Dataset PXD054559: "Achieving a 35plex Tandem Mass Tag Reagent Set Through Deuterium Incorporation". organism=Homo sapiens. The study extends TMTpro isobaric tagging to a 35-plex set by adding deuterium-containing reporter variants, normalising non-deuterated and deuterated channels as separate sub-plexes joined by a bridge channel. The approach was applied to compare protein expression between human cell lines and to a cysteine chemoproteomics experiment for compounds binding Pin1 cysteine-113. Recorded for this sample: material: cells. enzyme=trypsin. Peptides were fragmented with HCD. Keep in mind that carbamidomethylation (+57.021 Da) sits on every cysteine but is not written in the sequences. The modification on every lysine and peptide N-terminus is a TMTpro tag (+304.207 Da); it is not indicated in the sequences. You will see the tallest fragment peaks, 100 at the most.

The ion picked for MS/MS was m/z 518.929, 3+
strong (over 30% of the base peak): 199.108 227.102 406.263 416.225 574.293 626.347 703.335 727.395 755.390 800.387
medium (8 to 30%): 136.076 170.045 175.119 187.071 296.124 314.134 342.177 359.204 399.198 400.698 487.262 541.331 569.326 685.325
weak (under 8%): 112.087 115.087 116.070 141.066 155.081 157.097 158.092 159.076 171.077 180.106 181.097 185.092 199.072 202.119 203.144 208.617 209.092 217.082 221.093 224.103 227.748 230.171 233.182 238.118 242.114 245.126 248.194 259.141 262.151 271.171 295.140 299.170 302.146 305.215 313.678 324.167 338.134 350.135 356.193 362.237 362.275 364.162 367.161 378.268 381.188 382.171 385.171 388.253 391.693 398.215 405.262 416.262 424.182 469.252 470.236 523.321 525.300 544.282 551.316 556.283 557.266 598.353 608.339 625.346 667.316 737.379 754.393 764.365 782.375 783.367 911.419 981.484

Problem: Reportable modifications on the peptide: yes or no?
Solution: None.

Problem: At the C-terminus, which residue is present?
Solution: Arginine (R)

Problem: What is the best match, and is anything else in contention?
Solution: TYGEPESAGPSR - 99%

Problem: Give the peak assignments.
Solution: 574.293 y6, 755.390 b4, 626.347 b3, 703.335 y7, 416.225 y4, 800.387 y8, 406.263 b1, 199.108 internal EP-CO, 727.395 a4, 227.102 internal EP, 487.262 y5, 569.326 b2, 136.076 Y immonium, 685.325 y7-H2O, 400.698 y8^2, 175.119 y1, 399.198 y4-NH3, 187.071 internal GE, 296.124 internal PES-H2O, 342.177 y3-NH3, 359.204 y3, 314.134 internal PES, 541.331 a2, 391.693 y8-H2O^2, 305.215 tag ion, 551.316 b2-H2O, 556.283 y6-H2O, 378.268 a1, 209.092 internal EP-H2O, 782.375 y8-H2O, 155.081 internal GP, 557.266 y6-NH3, 158.092 y1-NH3, 159.076 internal SA, 470.236 y5-NH3, 737.379 b4-H2O, 112.087 R-NH3 immonium, 598.353 a3, 180.106 y3^2, 242.114 internal GPS, 783.367 y8-NH3, 185.092 internal PS, 199.072 internal ES-H2O, 245.126 y2-NH3, 262.151 y2, 608.339 b3-H2O, 385.171 internal PESA, 981.484 b6, 157.097 internal PS-CO, 141.066 internal SA-H2O, 224.103 internal GPS-H2O, 398.215 y4-H2O, 350.135 internal YGE, 911.419 y9-H2O, 208.617 y4^2, 221.093 internal YG, 469.252 y5-H2O, 217.082 internal ES

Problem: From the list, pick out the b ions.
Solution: b1, b2, b3, b4 and b6.

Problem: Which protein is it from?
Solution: Emerin (EMD, P50402), residues 104 to 115.

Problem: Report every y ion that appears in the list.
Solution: y1, y2, y3, y4, y5, y6, y7 and y8.